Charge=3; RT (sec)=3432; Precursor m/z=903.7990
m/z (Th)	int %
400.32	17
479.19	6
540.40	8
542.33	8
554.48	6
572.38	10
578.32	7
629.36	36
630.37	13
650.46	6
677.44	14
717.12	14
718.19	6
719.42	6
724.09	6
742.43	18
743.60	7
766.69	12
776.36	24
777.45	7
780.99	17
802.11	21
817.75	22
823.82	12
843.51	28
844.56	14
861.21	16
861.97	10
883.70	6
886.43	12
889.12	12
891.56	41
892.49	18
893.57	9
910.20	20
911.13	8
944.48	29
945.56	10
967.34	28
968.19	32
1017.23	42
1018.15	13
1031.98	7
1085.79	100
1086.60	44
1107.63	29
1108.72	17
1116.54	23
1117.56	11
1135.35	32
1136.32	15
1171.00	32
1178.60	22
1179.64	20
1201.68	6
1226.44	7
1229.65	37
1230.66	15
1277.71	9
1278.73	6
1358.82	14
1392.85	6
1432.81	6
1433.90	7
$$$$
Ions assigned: 400.32 -> y3; 572.38 -> y5; 629.36 -> y6; 742.43 -> y7; 843.51 -> y8; 944.48 -> y9; 1107.63 -> y10; 1178.60 -> y11; 1277.71 -> y12; 1392.85 -> y13; 910.20 -> y17++; 967.34 -> y18++; 1017.23 -> y19++; 1085.79 -> y20++; 724.09 -> y20+++; 1135.35 -> y21++; 1171.00 -> y22++; 780.99 -> y22+++; 823.82 -> y23+++; 540.40 -> b6; 677.44 -> b7; 776.36 -> b8; 891.56 -> b9; 1432.81 -> b14; 717.12 -> b14++; 766.69 -> b15++; 802.11 -> b16++; 883.70 -> b17++; 650.46 -> b13-H2O++; 1031.98 -> b20-H2O++; 861.21 -> y24+++ or y16++; 630.37 -> y6 isotope; 743.60 -> y7 isotope; 777.45 -> b8 isotope; 844.56 -> y8 isotope; 892.49 -> b9 isotope; 945.56 -> y9 isotope; 1108.72 -> y10 isotope; 1179.64 -> y11 isotope; 1278.73 -> y12 isotope
Peptide candidates:
#1 GAIQAVHVDPESLDVAYTTIGGDKPR [99%]
Molecular formula: C118H189N33O40
Theoretical neutral mass: 2708.3770 Da
Error: -0.7 ppm
Backbone bonds with an ion: 17 of 25
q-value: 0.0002
Stretches of unproven order: G1-I3, P10-L13, G22-D23, K24-R26

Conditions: Conditions of this sample: run type: fraction series; organism: Methanosaeta and Candidatus Velamenicoccus archaeovorus (enrichment culture); material: cells; medium: methanogenic medium with limonene as carbon source; extract: 10 000 S pellet (10kS cells); fraction: gel slice 04. The peptides come from proteins digested with trypsin. Which instrument and fragmentation? LTQ Orbitrap Velos and CID. Fragment tolerance: 0.5 m/z.